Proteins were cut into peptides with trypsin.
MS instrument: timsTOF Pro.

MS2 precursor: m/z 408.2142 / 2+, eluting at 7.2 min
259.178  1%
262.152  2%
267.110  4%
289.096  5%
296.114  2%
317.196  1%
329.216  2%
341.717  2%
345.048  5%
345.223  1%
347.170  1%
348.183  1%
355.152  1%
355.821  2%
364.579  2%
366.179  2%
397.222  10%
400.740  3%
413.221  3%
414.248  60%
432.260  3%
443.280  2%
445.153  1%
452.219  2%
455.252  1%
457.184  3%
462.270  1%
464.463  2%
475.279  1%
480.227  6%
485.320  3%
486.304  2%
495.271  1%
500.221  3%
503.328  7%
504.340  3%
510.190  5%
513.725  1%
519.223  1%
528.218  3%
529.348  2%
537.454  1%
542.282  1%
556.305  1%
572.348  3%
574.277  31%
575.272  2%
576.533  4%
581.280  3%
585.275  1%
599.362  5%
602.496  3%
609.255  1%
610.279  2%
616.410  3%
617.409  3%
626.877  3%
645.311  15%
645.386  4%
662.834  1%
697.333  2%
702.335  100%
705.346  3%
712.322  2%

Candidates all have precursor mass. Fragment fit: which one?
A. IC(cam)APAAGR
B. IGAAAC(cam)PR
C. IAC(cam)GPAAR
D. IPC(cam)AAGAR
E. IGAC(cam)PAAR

E, namely IGAC(cam)PAAR. b and y ions matched in the spectrum: 1 for A, 3 for B, 3 for C, 1 for D and 5 for E.

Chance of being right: 0.99
Ions assigned: int(GAC(cam)) 289.10, y3 317.20, y4-NH3 397.22, y4 414.25, y5 574.28, y6 645.31, y7 702.34